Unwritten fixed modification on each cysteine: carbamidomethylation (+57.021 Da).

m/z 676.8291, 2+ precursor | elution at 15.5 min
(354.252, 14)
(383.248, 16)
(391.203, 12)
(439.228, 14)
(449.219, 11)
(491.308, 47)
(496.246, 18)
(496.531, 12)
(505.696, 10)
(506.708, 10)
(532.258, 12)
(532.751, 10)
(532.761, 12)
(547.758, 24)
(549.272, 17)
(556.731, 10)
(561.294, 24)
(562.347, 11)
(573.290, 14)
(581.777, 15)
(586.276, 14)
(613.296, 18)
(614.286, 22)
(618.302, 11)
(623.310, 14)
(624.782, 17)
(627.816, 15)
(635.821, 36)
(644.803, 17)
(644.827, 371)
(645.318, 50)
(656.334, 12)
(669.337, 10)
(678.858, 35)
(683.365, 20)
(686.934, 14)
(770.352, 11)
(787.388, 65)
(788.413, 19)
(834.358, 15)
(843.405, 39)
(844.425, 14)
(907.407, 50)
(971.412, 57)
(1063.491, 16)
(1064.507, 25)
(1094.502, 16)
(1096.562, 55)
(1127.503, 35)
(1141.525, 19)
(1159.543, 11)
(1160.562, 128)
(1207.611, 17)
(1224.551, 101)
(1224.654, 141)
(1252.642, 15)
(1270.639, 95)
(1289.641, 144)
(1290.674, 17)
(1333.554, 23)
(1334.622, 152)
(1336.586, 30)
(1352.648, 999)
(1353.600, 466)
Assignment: KPGVHM[Oxidation]TM[Oxidation]TYR (confidence 90%)
Elemental formula: C57H93N17O17S2; Precursor error: +4.4 ppm; Bond coverage: 6 of 10
Interpreted peaks: y3 at 439.23; y4 at 586.28; y6 at 834.36; y7 at 971.41; y9 at 1127.50; y10 at 1224.55; y6-CH4SO at 770.35; y10-CH4SO at 1160.56; precursor-CH4SO++ at 644.83; precursor at 1352.65

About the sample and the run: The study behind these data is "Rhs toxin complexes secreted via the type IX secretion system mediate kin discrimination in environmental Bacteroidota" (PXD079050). Derived from Chryseobacterium nematophagum. The sample: material: culture supernatant (secreted proteins); time: overnight culture; extract: TCA precipitation. The protease used was trypsin. Note that the instrument was timsTOF HT.